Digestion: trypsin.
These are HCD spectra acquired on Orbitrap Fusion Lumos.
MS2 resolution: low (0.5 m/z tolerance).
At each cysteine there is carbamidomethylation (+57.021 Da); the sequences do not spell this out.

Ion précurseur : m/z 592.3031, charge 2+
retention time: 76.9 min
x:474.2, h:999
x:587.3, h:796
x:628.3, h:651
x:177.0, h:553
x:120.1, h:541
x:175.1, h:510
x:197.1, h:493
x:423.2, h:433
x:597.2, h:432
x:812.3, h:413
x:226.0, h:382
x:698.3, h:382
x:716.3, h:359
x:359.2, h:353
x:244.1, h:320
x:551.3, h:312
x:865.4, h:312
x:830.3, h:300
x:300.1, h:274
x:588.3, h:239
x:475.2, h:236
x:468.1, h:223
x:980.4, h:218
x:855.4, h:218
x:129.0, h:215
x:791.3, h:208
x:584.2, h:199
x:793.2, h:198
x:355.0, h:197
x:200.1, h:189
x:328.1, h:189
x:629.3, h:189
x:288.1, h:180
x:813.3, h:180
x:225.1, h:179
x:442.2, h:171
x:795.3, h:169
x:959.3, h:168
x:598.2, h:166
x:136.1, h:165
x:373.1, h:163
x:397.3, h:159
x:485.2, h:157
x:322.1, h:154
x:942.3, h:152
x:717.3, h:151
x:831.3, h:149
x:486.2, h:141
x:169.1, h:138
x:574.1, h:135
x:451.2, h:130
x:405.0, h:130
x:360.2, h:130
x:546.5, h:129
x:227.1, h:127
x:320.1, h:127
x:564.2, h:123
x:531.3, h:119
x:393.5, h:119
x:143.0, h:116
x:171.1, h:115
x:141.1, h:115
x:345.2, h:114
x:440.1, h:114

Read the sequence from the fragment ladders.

The 2+ precursor at m/z 592.3031 corresponds to a neutral mass of 1182.592 Da.

y series, read from the C-terminus, beginning at water plus a proton (19.018):
y1 175.1: +156.1 = R
y2 288.1: +113.0 = L/I
y3 359.2: +71.1 = A
y4 474.2: +115.0 = D
y5 587.3: +113.1 = L/I
y6 716.3: +129.0 = E
y7 830.3: +114.0 = N
y8 959.3: +129.0 = E
Step from the last y ion to MH+: 224.3 = a gap that fits H + S (order open)

b series from the N-terminal end, starting value H+ (1.007):
b2 225.1: +224.1 = a gap that fits H + S (order open)
b4 468.1: +243.0 = a gap that fits D + K/Q, or E + N, or G + W, or R + S (order open)
b5 597.2: +129.1 = E

Putting the steps together: <224.1>ENELDALR. This is not a full sequence. I and L are not distinguished.

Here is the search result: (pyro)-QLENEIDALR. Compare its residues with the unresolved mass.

Gap 224.1 -> (pyro)-QL (224.116)
Whole peptide: calculated 1182.588 Da, measured 1182.592.

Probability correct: 99%
Fragment matches:
y4: 474.2
y5: 587.3
y1: 175.1
a2: 197.1
b5: 597.2
y6: 716.3
y3: 359.2
y7: 830.3
y5 iso1: 588.3
y4 iso1: 475.2
b4: 468.1
y2: 288.1
b2: 225.1
y8: 959.3
b5 iso1: 598.2
y6 iso1: 717.3
y7 iso1: 831.3
b4-NH3: 451.2
a4: 440.1